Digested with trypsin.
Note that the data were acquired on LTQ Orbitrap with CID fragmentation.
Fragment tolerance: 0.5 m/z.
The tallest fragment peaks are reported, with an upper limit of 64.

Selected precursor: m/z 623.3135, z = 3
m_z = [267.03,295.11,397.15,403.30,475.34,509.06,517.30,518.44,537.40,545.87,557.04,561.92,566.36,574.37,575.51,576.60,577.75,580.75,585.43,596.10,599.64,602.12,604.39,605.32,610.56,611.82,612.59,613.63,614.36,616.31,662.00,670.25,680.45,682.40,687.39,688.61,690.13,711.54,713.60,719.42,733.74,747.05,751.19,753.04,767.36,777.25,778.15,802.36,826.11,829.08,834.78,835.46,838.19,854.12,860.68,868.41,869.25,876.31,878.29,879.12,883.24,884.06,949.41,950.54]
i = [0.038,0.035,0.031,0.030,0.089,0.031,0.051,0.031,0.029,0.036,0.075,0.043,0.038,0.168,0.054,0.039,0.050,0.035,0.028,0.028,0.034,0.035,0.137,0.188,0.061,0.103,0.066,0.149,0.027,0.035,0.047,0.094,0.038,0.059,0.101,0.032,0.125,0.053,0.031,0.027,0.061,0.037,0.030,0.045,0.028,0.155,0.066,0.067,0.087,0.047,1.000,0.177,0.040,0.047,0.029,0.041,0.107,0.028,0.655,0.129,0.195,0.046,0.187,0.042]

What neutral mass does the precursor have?
Using (m/z − 1.00728) × 3, the mass is 1866.919 Da.

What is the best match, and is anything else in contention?
ISDSSVQSDMKLWPFK
How sure: confident, 99%

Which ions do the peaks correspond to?
475.34 = y7^2+ | 690.13 = y11^2+ | 777.25 = y13^2+ | 834.78 = y14^2+ | 878.29 = y15^2+ | 949.41 = y7 | 950.54 = y7 isotope

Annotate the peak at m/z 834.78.
Peak at m/z 834.78, assigned y14^2+: the last 14 residues (DSSVQSDMKLWPFK), charge 2+.

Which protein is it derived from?
70-kilodalton heat shock protein (KIW84_035566, A0A9D5B0W0, Pisum sativum), residues 81 to 96.

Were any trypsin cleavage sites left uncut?
Missed cleavage count: 1; located after K11.

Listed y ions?
y7, y11, y13, y14 and y15.